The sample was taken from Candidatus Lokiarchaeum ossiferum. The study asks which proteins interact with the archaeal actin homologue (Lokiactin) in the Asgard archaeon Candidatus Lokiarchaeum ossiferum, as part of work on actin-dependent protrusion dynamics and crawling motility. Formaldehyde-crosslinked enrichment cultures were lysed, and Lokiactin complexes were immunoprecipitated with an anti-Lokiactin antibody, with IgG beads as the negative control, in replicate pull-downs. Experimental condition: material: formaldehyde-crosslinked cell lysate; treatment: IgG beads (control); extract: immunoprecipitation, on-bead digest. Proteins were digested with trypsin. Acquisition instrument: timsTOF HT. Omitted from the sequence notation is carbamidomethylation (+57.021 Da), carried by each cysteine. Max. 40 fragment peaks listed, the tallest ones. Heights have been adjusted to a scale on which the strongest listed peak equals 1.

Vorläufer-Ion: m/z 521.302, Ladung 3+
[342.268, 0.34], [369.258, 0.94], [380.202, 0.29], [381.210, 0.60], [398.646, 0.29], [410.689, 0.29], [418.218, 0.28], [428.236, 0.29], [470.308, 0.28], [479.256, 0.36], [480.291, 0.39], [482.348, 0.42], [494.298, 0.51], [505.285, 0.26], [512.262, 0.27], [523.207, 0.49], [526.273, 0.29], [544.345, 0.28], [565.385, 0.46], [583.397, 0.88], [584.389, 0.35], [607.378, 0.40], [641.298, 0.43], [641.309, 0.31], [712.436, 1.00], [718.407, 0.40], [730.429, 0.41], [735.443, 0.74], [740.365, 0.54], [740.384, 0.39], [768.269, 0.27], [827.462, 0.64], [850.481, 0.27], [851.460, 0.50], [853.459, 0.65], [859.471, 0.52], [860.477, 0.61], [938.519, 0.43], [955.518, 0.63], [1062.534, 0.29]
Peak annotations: 381.210 is y3 +SFK, 494.298 is y4 +L, 607.378 is y5 +I, 735.443 is y6 +Q, 850.481 is y7 +D, 369.258 is b3 +RVL, 482.348 is b4 +L, 583.397 is b5 +T, 712.436 is b6 +E, 827.462 is b7 +D, 955.518 is b8 +Q, 718.407 is y6-NH3, 1062.534 is y9-H2O, 565.385 is b5-H2O
Possible sequences: {"RVLLTEDQILSFK": 0.99}
Elemental formula: C71H120N18O21
Share of listed intensity explained: 45%
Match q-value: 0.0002
Measured neutral mass: 1560.884 Da
Residues the ladder does not order: R1-L3, S11-K13